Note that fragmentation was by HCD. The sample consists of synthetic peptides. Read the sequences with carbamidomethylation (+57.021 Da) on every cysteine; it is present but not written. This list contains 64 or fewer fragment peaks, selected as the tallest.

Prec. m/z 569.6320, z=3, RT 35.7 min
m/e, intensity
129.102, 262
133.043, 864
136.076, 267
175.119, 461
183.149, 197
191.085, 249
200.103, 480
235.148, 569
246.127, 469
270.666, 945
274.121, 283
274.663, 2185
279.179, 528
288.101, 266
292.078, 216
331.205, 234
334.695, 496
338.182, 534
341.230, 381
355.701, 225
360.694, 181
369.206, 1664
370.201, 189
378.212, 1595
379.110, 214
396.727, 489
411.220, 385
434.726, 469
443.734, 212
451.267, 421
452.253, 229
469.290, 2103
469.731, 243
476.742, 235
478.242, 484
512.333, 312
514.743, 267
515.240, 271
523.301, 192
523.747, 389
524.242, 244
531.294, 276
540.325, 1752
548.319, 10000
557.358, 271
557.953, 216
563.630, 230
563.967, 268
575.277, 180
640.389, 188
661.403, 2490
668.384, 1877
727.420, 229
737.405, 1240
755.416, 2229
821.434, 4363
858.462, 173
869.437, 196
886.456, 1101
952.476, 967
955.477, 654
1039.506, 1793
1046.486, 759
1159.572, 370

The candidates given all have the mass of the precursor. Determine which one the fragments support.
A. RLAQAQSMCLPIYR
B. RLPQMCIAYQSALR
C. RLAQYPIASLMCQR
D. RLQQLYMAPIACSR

Best fit: A
Matched b and y ions stand at 26 for A, 3 for B, 4 for C and 1 for D.

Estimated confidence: 99%
Fragment annotation: y4 548.319; y6 821.434; y5 661.403; b7 755.416; y4^2 274.663; b4 469.290; b6 668.384; y8 1039.506; b5 540.325; b7-18^2 369.206; b7^2 378.212; b7-18 737.405; b8 886.456; y7 952.476; b5^2 270.666; immonium C(cam) 133.043; b9 1046.486; b4^2 235.148; y2 338.182; b6^2 334.695; internal AQ 200.103; b8-18^2 434.726; internal CL-28 246.127; y1 175.119; y3 451.267; b9^2 523.747; y6^2 411.220; b3 341.230; b10 1159.572; a5 512.333; internal CL 274.121; y4-17 531.294; b9-17^2 515.240; prec-18^3+i 563.967; immonium Y 136.076; b9-18^2 514.743; y7^2 476.742; y5^2 331.205; prec-18^3 563.630; a7 727.420; internal MC 292.078; internal SMC 379.110; b8^2 443.734; b8-17 869.437; b5-17 523.301; a6 640.389; y9-18^2 575.277; a8 858.462